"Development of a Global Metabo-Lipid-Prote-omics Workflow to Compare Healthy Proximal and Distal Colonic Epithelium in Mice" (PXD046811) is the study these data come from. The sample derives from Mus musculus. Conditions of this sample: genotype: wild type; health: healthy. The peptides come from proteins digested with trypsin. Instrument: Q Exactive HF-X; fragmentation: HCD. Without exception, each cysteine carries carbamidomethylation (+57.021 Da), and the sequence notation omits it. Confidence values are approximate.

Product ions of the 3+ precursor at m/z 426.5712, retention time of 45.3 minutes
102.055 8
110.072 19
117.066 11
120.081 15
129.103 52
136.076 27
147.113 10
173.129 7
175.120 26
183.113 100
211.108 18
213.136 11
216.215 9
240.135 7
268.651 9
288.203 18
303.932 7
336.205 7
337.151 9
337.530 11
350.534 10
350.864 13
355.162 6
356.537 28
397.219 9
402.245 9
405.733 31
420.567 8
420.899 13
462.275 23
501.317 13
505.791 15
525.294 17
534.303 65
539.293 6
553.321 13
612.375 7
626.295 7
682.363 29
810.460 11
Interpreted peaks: {"y(1)": 175.120, "y(2)": 288.203, "y(3)++": 213.136, "y(4)": 553.321, "y(5)": 682.363, "y(6)": 810.460, "y(6)++": 405.733, "y(7)++": 462.275, "y(8)++": 505.791, "y(8)+++": 337.530, "y(9)++": 534.303, "y(9)+++": 356.537, "b(2)": 211.108, "b(4)": 355.162, "y(4)-NH3++": 268.651, "y(6)-NH3++": 397.219, "y(9)-H2O++": 525.294, "b(4)-H2O": 337.151, "a(2)": 183.113, "a(3)": 240.135, "prec-H2O+++": 420.567, "prec-NH3+++": 420.899, "immonium E": 102.055, "immonium H": 110.072}
Best hit: [Gln->pyro-Glu]-QVGSLKEQHLR
Confidence: confident, 99%
Modifications: cyclisation to pyroglutamate on the N-terminus | Mass error: +2.3 ppm | Backbone bonds with an ion: 9 of 10 | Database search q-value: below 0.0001 | Taxon: Mus musculus | Neutral mass: 1276.692 Da